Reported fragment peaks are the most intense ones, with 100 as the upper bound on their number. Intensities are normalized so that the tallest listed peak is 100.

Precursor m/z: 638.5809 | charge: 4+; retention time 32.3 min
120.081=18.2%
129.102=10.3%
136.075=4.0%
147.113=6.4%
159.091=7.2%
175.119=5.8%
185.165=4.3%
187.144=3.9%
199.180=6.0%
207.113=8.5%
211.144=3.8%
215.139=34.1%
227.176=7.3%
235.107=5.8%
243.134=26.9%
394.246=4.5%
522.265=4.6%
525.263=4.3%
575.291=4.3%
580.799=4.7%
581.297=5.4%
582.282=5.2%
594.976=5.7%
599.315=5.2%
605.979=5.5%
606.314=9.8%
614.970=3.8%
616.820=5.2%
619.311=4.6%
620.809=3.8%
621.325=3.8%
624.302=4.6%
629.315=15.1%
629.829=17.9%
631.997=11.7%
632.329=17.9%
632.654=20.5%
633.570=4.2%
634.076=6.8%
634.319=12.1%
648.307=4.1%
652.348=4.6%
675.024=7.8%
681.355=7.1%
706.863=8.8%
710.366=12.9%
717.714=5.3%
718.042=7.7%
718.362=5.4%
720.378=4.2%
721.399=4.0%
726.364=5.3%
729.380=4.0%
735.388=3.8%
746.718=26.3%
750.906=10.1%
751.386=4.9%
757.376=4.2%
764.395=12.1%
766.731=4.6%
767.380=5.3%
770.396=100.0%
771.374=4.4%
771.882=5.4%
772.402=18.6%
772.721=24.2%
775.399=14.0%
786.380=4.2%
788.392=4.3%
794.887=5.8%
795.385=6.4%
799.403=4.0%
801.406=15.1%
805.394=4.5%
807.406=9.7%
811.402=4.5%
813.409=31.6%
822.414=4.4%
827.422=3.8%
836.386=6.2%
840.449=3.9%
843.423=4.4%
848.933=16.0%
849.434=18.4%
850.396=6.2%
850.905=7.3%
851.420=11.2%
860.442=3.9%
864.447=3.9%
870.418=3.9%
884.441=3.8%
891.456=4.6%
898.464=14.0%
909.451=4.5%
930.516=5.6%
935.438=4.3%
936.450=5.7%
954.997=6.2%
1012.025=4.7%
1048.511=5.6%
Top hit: LEASQNLVFHSITRSHAENLER [99%]
Chemical formula: C109H175N35O36
Precursor mass error: +0.2 ppm
Fragment annotation: 175.119 y1; 706.863 y12++; 775.399 y13++; 848.933 y14++; 898.464 y15++; 599.315 y15+++; 954.997 y16++; 1012.025 y17++; 675.024 y17+++; 717.714 y18+++; 746.718 y19+++; 770.396 y20+++; 813.409 y21+++; 243.134 b2; 215.139 a2; 634.076 p-H2O++++; 634.319 p-NH3++++; 120.081 F immonium; 718.042 y18+++ iso1; 849.434 y14++ iso1

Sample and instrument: Conditions of this sample: run type: standard. The spectra were recorded with HCD fragmentation. Sample: chemically synthesised peptides.